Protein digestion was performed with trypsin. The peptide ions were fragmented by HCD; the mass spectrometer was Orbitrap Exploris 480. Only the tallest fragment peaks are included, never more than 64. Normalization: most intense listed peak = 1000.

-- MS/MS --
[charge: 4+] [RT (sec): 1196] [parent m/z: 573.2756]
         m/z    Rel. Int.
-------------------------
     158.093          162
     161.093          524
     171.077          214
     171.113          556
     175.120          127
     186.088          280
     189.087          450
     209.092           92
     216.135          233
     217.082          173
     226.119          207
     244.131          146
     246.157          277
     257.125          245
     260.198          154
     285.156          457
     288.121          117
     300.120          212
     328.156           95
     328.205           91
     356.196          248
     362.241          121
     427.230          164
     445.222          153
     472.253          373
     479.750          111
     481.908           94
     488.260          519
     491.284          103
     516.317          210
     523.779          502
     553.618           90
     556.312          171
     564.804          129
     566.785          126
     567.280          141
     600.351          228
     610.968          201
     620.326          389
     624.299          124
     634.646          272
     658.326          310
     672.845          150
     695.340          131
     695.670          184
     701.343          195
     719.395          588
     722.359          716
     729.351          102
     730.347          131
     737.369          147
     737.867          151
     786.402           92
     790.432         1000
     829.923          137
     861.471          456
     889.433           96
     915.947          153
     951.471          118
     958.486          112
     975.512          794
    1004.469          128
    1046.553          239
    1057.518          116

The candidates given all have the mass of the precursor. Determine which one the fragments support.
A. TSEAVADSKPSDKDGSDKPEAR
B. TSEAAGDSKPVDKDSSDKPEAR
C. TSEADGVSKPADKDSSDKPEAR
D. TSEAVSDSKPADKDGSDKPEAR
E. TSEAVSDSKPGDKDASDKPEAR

(B)
b and y ions matched to peaks: 12 for A, 22 for B, 15 for C, 10 for D and 10 for E.

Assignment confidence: very strong, 99%
Fragment annotation: {"y13 2+": 722.359, "a2": 161.093, "b2": 189.087, "y4": 472.253, "y19 3+": 658.326, "y2": 246.157, "y18 3+": 634.646, "y5": 600.351, "b2-H2O": 171.077, "b3-H2O": 300.120, "y17 3+": 610.968, "y20 3+": 701.343, "y1-NH3": 158.093, "y8 2+": 445.222, "y17 2+": 915.947, "y15 2+": 829.923, "y21 3+": 730.347, "y9": 1004.469, "y1": 175.120, "y10 2+": 566.785, "y11 2+": 624.299, "y18 2+": 951.471, "int. SEA": 288.121, "y8": 889.433, "y13 3+": 481.908, "y14 2+": 786.402, "y15 3+": 553.618}
Probable second peptide in the scan: VANAAVEESKK [z=2] - b2 171.113, b3 285.156, b4 356.196, y3 362.241, b5 427.230, y4 491.284, y5 620.326, y6 719.395, y7 790.432, y8 861.471, y9 975.512, y10 1046.553